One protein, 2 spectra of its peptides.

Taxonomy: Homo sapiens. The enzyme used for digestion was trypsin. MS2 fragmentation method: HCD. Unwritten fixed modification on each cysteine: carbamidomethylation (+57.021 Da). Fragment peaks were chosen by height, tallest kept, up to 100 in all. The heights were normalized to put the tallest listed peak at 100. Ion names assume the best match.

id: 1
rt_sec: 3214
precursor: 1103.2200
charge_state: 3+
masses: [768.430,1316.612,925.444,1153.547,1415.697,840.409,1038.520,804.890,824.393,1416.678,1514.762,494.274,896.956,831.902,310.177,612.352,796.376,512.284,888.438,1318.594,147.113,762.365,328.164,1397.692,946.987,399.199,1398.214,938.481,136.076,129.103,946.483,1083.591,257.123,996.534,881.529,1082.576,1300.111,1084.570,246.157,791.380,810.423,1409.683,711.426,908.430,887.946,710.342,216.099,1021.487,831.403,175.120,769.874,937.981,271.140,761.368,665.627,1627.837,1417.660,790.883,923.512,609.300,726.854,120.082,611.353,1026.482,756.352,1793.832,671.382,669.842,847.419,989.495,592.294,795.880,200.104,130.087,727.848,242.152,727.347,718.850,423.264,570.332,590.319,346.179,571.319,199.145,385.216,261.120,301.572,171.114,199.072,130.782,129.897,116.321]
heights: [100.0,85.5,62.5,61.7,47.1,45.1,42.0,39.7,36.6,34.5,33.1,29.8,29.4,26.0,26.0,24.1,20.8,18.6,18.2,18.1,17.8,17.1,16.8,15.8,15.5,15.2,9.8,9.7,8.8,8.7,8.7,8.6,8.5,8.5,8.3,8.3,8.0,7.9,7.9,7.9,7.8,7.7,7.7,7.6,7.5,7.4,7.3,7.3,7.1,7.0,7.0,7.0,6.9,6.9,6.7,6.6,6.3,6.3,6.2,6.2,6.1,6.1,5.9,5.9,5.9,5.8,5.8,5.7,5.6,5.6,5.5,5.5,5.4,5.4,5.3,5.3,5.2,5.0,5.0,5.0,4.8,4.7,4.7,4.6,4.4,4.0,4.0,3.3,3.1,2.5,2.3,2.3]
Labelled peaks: imm F 120.08, imm Y 136.08, y1 175.12, internal VV 199.15, internal AQ 200.10, internal TN 216.10, y2 246.16, internal GAQ 257.12, internal AQA 271.14, internal GAQA 328.16, y4 494.27, y5 609.30, y6 710.34, b13^2 769.87, b14-H2O^2 796.38, y7 824.39, b15-H2O^2 831.90, b16-H2O^2 888.44, y8 925.44, b17-H2O^2 937.98, b17-NH3^2 938.48, b17^2 946.99, y9-NH3 1021.49, y9 1038.52, y20-H2O^2 1082.58, y10 1153.55, y11 1316.61, y12-H2O 1397.69, y12 1415.70, y13 1514.76, y14 1627.84
Peptide candidates:
1. YHSLAPMYYRGAQAAIVVYDITNTDTFAR (confident)

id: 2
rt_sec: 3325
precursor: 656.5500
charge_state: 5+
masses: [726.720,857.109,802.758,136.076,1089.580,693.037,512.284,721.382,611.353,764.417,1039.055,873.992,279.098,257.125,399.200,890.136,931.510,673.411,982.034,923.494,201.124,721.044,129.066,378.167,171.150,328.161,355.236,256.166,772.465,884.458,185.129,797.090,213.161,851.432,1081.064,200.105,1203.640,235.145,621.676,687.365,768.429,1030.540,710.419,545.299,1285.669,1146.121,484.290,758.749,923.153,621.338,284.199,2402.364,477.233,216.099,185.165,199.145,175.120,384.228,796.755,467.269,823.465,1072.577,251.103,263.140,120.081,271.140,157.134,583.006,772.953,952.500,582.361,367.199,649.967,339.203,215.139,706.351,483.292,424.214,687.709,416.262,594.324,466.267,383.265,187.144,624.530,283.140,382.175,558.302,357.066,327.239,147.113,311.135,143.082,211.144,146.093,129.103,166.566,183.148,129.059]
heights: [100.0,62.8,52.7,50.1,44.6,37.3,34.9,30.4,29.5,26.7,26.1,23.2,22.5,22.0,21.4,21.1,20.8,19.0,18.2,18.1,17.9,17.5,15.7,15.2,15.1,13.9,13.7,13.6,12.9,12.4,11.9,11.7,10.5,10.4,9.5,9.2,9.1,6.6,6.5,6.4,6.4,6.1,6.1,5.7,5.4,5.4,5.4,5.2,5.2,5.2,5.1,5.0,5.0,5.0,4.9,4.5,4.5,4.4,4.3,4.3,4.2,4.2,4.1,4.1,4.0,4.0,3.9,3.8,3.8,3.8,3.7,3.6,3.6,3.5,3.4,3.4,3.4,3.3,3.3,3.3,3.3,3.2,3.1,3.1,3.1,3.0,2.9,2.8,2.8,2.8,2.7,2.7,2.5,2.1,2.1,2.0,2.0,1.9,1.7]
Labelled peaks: imm F 120.08, b2 129.07, imm Y 136.08, internal AA 143.08, internal AI-CO 157.13, internal VV-CO 171.15, y1 175.12, internal AI 185.13, internal IV-CO 185.17, internal IT-CO 187.14, internal VV 199.15, internal AQ 200.11, internal IV 213.16, internal IT 215.14, internal TN 216.10, internal VY-CO 235.15, internal YD-CO 251.10, internal AAI 256.17, b3 257.13, internal VY 263.14, internal AQA 271.14, internal YD 279.10, internal AIV 284.20, b4-NH3 311.14, b4 328.16, internal AAIV 355.24, internal VYD 378.17, b5-NH3 382.18, internal AIVV 383.27, internal QAAI 384.23, b5 399.20, y3 416.26, internal VVYD 477.23, a6 484.29, b6 512.28, y4 545.30, y14^3 583.01, b7-NH3 594.32, b7 611.35, y15^3 621.34, y15^3 isotope 621.68, y5 673.41, y17^3 693.04, b8 710.42, y18^3 726.72, y19^3 764.42, y6 772.47, y20^3 802.76, y13^2 823.47, y21^3 857.11, y14^2 873.99, y22^3 890.14, y23^3 923.15, y15^2 931.51, y16^2 982.03, y17-NH3^2 1030.54, y17^2 1039.06, y8 1072.58, y18-NH3^2 1081.06, y18^2 1089.58, y19^2 1146.12, y20^2 1203.64
Peptide candidates:
1. GAQAAIVVYDITNTDTFARAKNWVKELQR (confident)

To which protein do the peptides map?
Ras-related protein Rab-5C (RAB5C, P51148).

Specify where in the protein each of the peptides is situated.
YHSLAPMYYRGAQAAIVVYDITNTDTFAR (83-111), GAQAAIVVYDITNTDTFARAKNWVKELQR (93-121).

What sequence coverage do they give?
Sequence coverage: 39/216 residues, 18%.